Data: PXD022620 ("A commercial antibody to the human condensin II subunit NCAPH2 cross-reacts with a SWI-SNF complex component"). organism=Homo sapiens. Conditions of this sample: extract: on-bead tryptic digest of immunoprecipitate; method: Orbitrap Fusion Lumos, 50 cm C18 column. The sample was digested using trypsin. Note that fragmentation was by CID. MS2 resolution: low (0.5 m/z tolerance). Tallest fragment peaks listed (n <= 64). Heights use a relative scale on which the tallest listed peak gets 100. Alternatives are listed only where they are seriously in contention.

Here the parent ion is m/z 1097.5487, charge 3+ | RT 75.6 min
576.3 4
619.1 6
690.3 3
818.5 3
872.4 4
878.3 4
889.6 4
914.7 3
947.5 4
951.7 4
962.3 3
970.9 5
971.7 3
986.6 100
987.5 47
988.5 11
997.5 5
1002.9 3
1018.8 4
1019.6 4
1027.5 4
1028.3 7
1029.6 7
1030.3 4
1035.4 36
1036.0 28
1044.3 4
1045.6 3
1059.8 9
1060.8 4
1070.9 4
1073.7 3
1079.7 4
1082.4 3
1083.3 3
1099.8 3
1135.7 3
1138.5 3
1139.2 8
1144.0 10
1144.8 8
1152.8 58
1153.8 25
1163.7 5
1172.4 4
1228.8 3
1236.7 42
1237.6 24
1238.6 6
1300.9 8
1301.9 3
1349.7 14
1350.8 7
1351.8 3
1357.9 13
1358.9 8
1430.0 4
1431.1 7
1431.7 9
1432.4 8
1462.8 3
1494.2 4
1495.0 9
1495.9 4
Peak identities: b5 at 576.3; b6 at 690.3; b7 at 818.5; y7-NH3 at 872.4; y7 at 889.6; b15²⁺ at 914.7; b8 at 947.5; y15²⁺ at 951.7; y8 at 986.6; y8 M+1 at 987.5; b17²⁺ at 1027.5; y25³⁺ or y17-H2O²⁺ at 1035.4; y17²⁺ at 1044.3; b19-H2O²⁺ or b19-NH3²⁺ at 1144.0; b19²⁺ at 1152.8; y19²⁺ at 1172.4; y10 at 1236.7; y10 M+1 at 1237.6; y21²⁺ at 1300.9; y11 at 1349.7; y11 M+1 at 1350.8; y22²⁺ at 1357.9; b24²⁺ at 1430.0; y12 at 1462.8
Candidate sequences:
1. ADNKFNKEQQNAFYEILHLPNLTEEQR at M+1, probable, 85%
Modified residues: none
Molecular formula: C145H221N41O47
Share of listed intensity explained: 62%
Protein: Immunoglobulin G-binding protein A (spa, P38507)
Residues: 270-296
Organism: Staphylococcus aureus
Observed mass: 3289.624 Da (M+1 peak)